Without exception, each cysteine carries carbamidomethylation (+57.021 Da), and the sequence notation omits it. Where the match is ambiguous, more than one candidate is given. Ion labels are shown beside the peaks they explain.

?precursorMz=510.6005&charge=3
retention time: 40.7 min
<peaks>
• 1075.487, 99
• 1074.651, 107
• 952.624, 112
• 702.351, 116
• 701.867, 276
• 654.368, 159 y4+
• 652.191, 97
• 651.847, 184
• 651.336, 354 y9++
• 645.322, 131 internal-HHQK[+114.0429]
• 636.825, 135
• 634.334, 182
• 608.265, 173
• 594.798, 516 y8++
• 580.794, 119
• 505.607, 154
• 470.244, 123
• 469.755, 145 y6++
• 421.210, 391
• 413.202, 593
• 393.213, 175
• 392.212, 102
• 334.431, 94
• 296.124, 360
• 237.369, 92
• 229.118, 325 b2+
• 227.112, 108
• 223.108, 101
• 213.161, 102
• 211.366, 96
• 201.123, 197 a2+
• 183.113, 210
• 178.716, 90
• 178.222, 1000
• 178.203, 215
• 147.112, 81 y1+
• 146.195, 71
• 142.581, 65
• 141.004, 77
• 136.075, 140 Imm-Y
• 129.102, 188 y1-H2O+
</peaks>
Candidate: EVLSYFHHQK[+114.0429]K
Certainty: very high, 98%
Mods: a diglycine remnant of ubiquitin on K10; Error: +0.7 ppm; Matched intensity: 28%; Source protein: Condensin-2 complex subunit G2 (NCAPG2, Q86XI2); Observed mass: 1528.780 Da

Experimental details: Derived from Homo sapiens. Conditions of this sample: strain: HEK293T; material: cells; genotype: mysterin wild type overexpression; extract: K-ε-GG ubiquitin remnant peptide enrichment. The sample was digested using trypsin. Spectra from Orbitrap Fusion Lumos, fragmentation method HCD.